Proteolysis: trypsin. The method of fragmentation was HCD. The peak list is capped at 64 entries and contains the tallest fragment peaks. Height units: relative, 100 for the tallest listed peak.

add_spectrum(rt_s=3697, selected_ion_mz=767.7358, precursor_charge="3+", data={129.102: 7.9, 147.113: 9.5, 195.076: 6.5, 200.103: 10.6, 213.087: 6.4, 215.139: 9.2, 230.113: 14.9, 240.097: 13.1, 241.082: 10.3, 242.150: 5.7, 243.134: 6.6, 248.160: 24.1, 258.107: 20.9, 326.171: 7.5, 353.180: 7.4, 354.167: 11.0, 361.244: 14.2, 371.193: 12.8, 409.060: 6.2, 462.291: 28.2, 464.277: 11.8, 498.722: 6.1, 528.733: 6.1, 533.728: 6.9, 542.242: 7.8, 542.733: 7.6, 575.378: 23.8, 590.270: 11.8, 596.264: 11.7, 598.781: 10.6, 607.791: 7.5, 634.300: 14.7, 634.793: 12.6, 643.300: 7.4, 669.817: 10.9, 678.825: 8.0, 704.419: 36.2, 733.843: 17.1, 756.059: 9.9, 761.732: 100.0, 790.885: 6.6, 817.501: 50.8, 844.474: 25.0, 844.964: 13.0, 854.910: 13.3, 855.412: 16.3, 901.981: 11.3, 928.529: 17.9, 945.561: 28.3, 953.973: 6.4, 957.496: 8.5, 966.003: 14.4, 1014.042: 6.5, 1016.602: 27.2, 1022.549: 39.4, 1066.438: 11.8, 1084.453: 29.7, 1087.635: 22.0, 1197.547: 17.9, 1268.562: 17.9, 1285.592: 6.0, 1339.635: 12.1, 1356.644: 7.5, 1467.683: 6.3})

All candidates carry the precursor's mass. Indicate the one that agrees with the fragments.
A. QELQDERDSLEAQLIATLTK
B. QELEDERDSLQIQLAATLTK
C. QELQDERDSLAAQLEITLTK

Chosen: C (QELQDERDSLAAQLEITLTK). Count the b and y ions that match: 12 for A, 8 for B and 21 for C.

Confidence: 99%
Assignments:
147.113,y(1)
248.160,y(2)
361.244,y(3)
462.291,y(4)
575.378,y(5)
704.419,y(6)
817.501,y(7)
945.561,y(8)
1016.602,y(9)
1087.635,y(10)
844.474,y(15)^2
901.981,y(16)^2
966.003,y(17)^2
1022.549,y(18)^2
258.107,b(2)
371.193,b(3)
607.791,b(10)^2
1285.592,b(11)
643.300,b(11)^2
1356.644,b(12)
678.825,b(12)^2
129.102,y(1)-H2O
928.529,y(8)-NH3
464.277,y(8)-H2O^2
957.496,y(17)-NH3^2
1014.042,y(18)-NH3^2
240.097,b(2)-H2O
241.082,b(2)-NH3
353.180,b(3)-H2O
354.167,b(3)-NH3
596.264,b(5)-H2O
498.722,b(8)-H2O^2
1084.453,b(9)-NH3
542.242,b(9)-H2O^2
542.733,b(9)-NH3^2
1197.547,b(10)-NH3
598.781,b(10)-H2O^2
1268.562,b(11)-NH3
634.300,b(11)-H2O^2
634.793,b(11)-NH3^2
1339.635,b(12)-NH3
669.817,b(12)-H2O^2
1467.683,b(13)-NH3
733.843,b(13)-H2O^2
790.885,b(14)-NH3^2
854.910,b(15)-H2O^2
855.412,b(15)-NH3^2
230.113,a(2)
761.732,p-H2O^3
200.103,internal AQ
215.139,internal IT
242.150,internal LQ
243.134,internal EL